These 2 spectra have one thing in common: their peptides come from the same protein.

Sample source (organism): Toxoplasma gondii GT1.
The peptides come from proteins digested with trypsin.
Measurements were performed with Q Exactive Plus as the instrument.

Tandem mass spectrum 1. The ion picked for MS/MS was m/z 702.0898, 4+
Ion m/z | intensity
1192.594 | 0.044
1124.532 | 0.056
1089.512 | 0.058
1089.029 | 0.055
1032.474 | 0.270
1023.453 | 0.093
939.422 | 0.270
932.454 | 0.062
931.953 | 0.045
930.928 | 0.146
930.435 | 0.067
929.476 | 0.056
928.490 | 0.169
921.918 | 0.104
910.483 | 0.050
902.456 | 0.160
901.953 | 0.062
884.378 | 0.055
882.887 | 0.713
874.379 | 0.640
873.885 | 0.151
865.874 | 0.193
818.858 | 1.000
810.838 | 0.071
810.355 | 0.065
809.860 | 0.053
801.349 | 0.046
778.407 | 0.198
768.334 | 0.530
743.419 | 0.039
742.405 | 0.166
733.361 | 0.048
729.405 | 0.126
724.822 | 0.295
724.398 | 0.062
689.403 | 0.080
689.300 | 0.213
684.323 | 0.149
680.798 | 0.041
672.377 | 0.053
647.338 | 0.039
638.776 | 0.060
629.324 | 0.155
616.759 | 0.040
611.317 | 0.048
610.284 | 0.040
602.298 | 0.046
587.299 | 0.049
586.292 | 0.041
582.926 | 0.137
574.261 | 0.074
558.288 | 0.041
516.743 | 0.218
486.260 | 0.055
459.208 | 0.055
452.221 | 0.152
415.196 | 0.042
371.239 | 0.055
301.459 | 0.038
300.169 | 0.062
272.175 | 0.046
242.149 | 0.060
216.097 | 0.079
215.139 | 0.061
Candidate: ITSQQALWLQTSATEDEHRQC(+57.02)FR, probability 99%
Peak annotations:
y6++	452.221
y7+ +E	1032.474
y7++	516.743
y8++ +D	574.261
y9++ +E	638.776
y10++ +T	689.300
y11++ +A	724.822
y12++ +S	768.334
y13++ +T	818.858
y14++ +Q	882.887
y15++ +L	939.422
y18++ +ALW	1124.532
b2+ +IT	215.139
b5+ +SQQ	558.288
b6+ +A	629.324
b7+ +L	742.405
b8+ +W	928.490
y13-H2O++	809.860
y13-NH3++	810.355
y14-H2O++	873.885
y14-NH3++	874.379
y15-H2O++	930.435
y15-NH3++	930.928
y16-H2O++	1023.453
b6-H2O+	611.317
b7-H2O+	724.398
b8-H2O+	910.483
internal SQ	216.097
internal LQ	242.149
internal LW-CO	272.175
internal LW	300.169
internal SQQA	415.196

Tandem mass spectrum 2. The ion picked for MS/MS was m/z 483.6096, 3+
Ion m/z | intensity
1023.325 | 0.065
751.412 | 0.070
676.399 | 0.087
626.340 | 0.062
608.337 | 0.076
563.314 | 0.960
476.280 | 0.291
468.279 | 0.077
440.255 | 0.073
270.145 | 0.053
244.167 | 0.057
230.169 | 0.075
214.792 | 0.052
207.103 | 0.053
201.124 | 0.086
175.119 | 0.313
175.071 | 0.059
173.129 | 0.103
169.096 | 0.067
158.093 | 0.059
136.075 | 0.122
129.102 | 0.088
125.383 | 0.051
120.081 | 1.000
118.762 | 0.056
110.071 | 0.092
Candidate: TPAVVTGFLSSTLR, probability 99%
Peak annotations:
y1+ +R	175.119
y4+ +STL	476.280
y5+ +S	563.314
y6+ +L	676.399
b3+ +TPA	270.145
b5+ +VV	468.279
y1-NH3+	158.093
b7-H2O+	608.337
internal PA	169.096
internal VT-CO	173.129
internal SS	175.071
internal VT	201.124
imm F	120.081

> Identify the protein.
Putative heat shock protein 75 (TGGT1_292920, A0A125YFW1).

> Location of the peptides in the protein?
ITSQQALWLQTSATEDEHRQCFR (381-403), TPAVVTGFLSSTLR (699-712).

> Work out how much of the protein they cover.
4% of the protein: 37 of 861 residues.